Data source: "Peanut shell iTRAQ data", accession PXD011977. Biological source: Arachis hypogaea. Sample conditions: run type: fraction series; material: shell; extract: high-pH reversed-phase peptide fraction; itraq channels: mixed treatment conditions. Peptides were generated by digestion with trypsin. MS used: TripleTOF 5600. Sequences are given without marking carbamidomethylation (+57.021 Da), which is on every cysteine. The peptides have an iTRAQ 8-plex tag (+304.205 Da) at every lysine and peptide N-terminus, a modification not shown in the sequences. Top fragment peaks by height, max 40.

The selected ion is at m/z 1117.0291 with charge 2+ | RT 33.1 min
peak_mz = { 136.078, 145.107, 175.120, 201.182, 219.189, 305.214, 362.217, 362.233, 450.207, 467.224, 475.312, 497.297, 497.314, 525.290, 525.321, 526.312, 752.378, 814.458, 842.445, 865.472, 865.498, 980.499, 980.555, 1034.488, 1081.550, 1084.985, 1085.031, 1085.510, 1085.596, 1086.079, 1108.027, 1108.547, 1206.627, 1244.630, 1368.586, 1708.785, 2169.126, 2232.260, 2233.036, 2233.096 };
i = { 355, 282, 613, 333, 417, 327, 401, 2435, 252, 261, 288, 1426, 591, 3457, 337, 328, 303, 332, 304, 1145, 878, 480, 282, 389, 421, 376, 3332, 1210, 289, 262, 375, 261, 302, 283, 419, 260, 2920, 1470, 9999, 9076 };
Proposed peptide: GYPGYM[+15.9949]YTDLATIYER, probability 0.99
Formula: C95[13C]7H149N22[15N]O31S
Calculated monoisotopic mass: 2232.0716 Da
Fragment assignments: 136.08 [imm Y], 175.12 [y1], 305.21 [tag ion], 362.23 [b1], 450.21 [y3-NH3], 467.22 [y3], 497.30 [a2], 525.29 [b2], 842.45 [b5], 865.47 [y7], 980.50 [y8], 1081.55 [y9], 1108.03 [precursor-H2O++], 1108.55 [precursor-NH3++], 1244.63 [y10], 1368.59 [b9], 1708.79 [y14]